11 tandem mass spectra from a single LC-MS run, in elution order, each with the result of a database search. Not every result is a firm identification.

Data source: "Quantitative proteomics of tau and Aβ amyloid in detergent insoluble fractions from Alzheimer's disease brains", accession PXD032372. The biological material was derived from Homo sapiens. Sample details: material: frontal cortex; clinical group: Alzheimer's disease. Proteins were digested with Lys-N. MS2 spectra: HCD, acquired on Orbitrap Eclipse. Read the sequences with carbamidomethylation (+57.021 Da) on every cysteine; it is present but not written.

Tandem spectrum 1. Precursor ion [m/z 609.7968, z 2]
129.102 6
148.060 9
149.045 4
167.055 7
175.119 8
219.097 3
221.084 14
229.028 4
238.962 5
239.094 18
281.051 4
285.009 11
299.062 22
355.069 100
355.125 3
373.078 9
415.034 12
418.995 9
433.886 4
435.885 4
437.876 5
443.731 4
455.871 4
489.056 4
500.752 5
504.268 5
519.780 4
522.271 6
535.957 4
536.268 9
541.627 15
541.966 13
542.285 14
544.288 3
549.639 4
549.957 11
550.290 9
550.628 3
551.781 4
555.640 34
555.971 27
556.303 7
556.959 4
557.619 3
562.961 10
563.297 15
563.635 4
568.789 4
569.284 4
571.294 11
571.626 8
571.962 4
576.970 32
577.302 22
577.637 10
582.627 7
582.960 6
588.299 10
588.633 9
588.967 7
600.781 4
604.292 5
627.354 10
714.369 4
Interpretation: KRM(ox)GPGATAGGAE (90%)
Modified residues: oxidation on M3
Molecular formula: C48H83N17O18S
Cleavages seen: 4 of 12
Identified fragments:
148.060 y1+
219.097 y2+
714.369 b7+
443.731 b9++
500.752 b11++
536.268 b12++
569.284 b5-NH3+

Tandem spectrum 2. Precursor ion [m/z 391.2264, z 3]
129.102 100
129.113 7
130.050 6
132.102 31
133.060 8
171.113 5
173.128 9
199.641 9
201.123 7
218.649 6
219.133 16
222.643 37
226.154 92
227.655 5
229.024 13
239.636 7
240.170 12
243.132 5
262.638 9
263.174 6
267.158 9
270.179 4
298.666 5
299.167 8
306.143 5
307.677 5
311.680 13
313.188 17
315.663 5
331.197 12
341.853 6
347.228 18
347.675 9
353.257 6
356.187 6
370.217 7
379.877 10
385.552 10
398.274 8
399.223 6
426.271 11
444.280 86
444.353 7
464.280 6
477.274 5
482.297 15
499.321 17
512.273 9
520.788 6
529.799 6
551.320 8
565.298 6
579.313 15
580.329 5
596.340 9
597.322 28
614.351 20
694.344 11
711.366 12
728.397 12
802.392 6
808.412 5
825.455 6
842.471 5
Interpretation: KKLEDNPKSL (99%)
Modified residues: none
Molecular formula: C51H90N14O17
Cleavages seen: 8 of 9
Identified fragments:
132.102 y1+
219.133 y2+
347.228 y3+
444.280 y4+
222.643 y4++
802.392 y7+
129.102 b2++
499.321 b4+
614.351 b5+
307.677 b5++
728.397 b6+
825.455 b7+
477.274 b8++
520.788 b9++
201.123 y2-H2O+
426.271 y4-H2O+
240.170 b2-NH3+
353.257 b3-NH3+
482.297 b4-NH3+
596.340 b5-H2O+
597.322 b5-NH3+
299.167 b5-NH3++
711.366 b6-NH3+
356.187 b6-NH3++
808.412 b7-NH3+
512.273 b9-NH3++
385.552 precursor-NH3+++
226.154 int PK
243.132 int LE
313.188 int PKS

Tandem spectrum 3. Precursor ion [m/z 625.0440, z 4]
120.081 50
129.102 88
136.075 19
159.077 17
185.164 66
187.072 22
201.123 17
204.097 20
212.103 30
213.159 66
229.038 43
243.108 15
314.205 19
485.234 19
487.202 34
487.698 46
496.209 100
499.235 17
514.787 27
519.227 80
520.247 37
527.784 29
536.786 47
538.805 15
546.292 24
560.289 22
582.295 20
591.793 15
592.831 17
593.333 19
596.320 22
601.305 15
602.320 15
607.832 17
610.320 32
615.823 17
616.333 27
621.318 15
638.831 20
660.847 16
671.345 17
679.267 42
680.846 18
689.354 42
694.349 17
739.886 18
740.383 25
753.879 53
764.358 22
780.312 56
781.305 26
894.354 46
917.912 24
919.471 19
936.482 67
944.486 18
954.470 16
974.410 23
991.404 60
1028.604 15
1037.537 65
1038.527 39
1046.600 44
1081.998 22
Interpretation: KGPSRASSVTTFTGEPNTCPRCS (90%)
Modified residues: only the fixed ones
Molecular formula: C101H165N33O37S2
Cleavages seen: 9 of 22
Identified fragments:
519.227 y4+
679.267 y5+
780.312 y6+
894.354 y7+
991.404 y8+
496.209 y8++
536.786 b11++
610.320 b12++
660.847 b13++
689.354 b14++
753.879 b15++
487.202 y8-H2O++
487.698 y8-NH3++
527.784 b11-H2O++
680.846 b14-NH3++
120.081 F immonium

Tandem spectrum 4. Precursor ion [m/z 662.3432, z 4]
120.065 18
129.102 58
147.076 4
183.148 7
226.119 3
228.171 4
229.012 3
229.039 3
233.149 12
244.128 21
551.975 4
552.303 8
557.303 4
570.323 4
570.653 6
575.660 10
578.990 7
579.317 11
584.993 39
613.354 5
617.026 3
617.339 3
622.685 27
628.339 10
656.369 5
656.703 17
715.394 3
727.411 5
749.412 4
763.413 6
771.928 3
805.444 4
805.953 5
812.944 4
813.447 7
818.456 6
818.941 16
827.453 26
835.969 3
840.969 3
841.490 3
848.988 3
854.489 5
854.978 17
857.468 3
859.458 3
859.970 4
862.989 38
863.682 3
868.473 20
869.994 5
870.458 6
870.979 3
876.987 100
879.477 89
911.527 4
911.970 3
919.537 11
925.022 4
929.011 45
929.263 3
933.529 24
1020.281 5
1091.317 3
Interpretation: KSGAAAAAVTTETAQHAQGAKPQVQPQ (60%)
Identified fragments:
147.076 y1+
244.128 y2+
557.303 b7+
628.339 b8+
727.411 b9+
226.119 y2-H2O+

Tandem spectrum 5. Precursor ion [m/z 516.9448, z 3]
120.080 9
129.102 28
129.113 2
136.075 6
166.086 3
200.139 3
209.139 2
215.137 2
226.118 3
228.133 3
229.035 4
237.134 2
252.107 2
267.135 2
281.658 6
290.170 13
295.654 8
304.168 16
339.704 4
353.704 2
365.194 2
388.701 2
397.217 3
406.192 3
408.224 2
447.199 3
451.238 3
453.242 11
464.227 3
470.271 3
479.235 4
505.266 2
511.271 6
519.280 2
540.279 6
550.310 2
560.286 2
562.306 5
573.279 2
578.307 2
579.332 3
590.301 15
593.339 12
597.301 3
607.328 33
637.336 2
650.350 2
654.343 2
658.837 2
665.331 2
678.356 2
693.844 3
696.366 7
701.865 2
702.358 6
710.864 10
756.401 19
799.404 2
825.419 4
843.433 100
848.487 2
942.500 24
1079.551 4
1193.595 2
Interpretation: KNLNHVSYGRLTF (99%)
Modified residues: none
Molecular formula: C70H109N21O19
Cleavages seen: 9 of 12
Identified fragments:
166.086 y1+
267.135 y2+
593.339 y5+
756.401 y6+
843.433 y7+
942.500 y8+
1079.551 y9+
540.279 y9++
1193.595 y10+
597.301 y10++
710.864 y12++
470.271 b4+
607.328 b5+
304.168 b5++
353.704 b6++
397.217 b7++
825.419 y7-H2O+
701.865 y12-H2O++
702.358 y12-NH3++
226.118 b2-NH3+
453.242 b4-NH3+
590.301 b5-NH3+
295.654 b5-NH3++
388.701 b7-NH3++
579.332 a5+
511.271 precursor-NH3+++
200.139 int NL-CO
209.139 int HV-CO
215.137 int LT
228.133 int NL
237.134 int HV
252.107 int NH
365.194 int LNH
479.235 int NLNH
120.080 F immonium
129.113 R immonium
136.075 Y immonium

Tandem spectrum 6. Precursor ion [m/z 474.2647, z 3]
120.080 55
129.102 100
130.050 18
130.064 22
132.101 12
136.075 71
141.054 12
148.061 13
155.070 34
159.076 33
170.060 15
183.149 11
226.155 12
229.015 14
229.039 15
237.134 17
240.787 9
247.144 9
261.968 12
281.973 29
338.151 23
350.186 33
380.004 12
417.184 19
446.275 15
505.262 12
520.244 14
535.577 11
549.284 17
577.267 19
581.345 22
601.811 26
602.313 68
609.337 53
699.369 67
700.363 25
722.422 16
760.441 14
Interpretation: KFAVYLPPKAETG (90%)
Modified residues: none
Molecular formula: C68H105N15O18
Cleavages seen: 5 of 12
Identified fragments:
505.262 y5+
602.313 y6+
699.369 y7+
350.186 y7++
446.275 b4+
609.337 b5+
722.422 b6+
159.076 y2-H2O+
581.345 a5+
226.155 int PK
120.080 F immonium
136.075 Y immonium

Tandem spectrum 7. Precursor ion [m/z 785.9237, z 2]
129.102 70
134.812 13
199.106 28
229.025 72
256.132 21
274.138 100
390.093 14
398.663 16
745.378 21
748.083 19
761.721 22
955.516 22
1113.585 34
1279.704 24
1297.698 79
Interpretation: KTVQSNSPISALAPTG (90%)
Modified residues: none
Molecular formula: C67H115N19O24
Cleavages seen: 4 of 15
Identified fragments:
274.138 y3+
745.378 b7+
955.516 b9+
1113.585 b11+
1297.698 b13+
1279.704 b13-H2O+
199.106 int PT

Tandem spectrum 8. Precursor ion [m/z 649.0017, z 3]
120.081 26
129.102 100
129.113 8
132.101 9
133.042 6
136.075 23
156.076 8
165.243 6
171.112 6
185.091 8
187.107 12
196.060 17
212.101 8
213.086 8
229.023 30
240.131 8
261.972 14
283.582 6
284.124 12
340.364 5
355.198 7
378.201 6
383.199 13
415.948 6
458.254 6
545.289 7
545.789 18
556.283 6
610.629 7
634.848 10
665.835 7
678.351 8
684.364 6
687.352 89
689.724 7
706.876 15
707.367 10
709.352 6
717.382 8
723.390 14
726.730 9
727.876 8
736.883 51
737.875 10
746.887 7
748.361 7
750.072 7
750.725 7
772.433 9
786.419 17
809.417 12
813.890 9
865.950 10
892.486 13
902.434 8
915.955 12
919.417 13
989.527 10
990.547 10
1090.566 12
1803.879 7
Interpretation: KLGCRQFVTPADVVSGNP (90%)
Modified residues: only the fixed ones
Molecular formula: C84H137N25O26S
Cleavages seen: 5 of 17
Identified fragments:
989.527 b8+
1090.566 b9+
545.789 b9++
687.352 b12++
736.883 b13++
786.419 b14++
212.101 y2-H2O+
213.086 y2-NH3+
678.351 b12-H2O++
727.876 b13-H2O++
284.124 int PAD
120.081 F immonium
129.113 R immonium
133.042 C(cam) immonium

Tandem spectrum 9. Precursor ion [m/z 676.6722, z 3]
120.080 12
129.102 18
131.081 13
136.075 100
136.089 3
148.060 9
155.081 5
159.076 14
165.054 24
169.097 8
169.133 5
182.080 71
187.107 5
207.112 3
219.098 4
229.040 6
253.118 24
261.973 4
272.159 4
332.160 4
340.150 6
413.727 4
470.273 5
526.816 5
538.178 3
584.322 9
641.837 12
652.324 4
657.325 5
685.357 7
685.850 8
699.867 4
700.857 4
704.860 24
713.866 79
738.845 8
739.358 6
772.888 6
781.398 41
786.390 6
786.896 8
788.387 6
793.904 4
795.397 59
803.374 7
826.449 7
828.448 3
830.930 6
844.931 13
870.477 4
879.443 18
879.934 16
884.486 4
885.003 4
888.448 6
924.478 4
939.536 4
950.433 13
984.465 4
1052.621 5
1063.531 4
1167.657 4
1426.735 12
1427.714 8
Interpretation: KGIAGRQDILDDSGYVSAY (99%)
Modified residues: none
Molecular formula: C88H138N24O31
Cleavages seen: 11 of 18
Identified fragments:
182.080 y1+
253.118 y2+
340.150 y3+
826.449 b8+
413.727 b8++
939.536 b9+
470.273 b9++
1052.621 b10+
526.816 b10++
1167.657 b11+
584.322 b11++
641.837 b12++
685.357 b13++
1426.735 b14+
713.866 b14++
795.397 b15++
844.931 b16++
888.448 b17++
169.097 b2-NH3+
704.860 b14-H2O++
786.390 b15-H2O++
879.443 b17-H2O++
879.934 b17-NH3++
131.081 int SA-CO
159.076 int SA
187.107 int VS
136.075 Y immonium
786.896 b15-H2O++ isotope

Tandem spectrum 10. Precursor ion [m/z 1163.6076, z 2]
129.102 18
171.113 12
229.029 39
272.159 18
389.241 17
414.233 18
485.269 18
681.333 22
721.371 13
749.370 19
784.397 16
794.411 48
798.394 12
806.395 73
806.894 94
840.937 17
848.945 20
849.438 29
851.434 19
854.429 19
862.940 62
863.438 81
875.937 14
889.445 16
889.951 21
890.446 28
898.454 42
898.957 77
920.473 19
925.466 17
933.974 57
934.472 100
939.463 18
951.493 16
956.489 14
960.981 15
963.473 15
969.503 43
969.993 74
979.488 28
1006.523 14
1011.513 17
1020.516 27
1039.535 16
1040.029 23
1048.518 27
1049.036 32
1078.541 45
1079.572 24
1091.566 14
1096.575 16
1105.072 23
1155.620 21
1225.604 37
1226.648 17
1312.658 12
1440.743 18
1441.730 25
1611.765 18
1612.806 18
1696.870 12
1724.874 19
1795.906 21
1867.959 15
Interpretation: KEQASHLGGAVFSGAGNIAAATGLV (99%)
Modified residues: none
Molecular formula: C101H164N30O33
Cleavages seen: 14 of 24
Identified fragments:
389.241 y4+
681.333 b6+
794.411 b7+
851.434 b8+
979.488 b10+
1312.658 b13+
1440.743 b15+
749.370 b16++
1611.765 b17+
806.395 b17++
1724.874 b18+
862.940 b18++
1795.906 b19+
898.454 b19++
933.974 b20++
969.503 b21++
1048.518 b23++
1105.072 b24++
890.446 b9-H2O+
854.429 b18-NH3++
889.445 b19-H2O++
889.951 b19-NH3++
925.466 b20-NH3++
960.981 b21-NH3++
1011.513 b22-NH3++
1039.535 b23-H2O++
1040.029 b23-NH3++
1096.575 b24-NH3++
951.493 a10+
1696.870 a18+
171.113 int LG
272.159 int TGL
806.894 b17++ isotope
863.438 b18++ isotope
898.957 b19++ isotope
934.472 b20++ isotope

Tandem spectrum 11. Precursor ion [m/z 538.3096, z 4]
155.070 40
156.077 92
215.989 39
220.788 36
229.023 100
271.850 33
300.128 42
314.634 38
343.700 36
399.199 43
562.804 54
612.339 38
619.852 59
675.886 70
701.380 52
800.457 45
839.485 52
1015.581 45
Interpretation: KTAVETAVLLLRIDDIVSGH (90%)
Modified residues: none
Molecular formula: C95H164N26O30
Cleavages seen: 6 of 19
Identified fragments:
156.077 y1+
300.128 y3+
399.199 y4+
562.804 y10++
675.886 y12++
701.380 b7+
800.457 b8+
612.339 b6-H2O+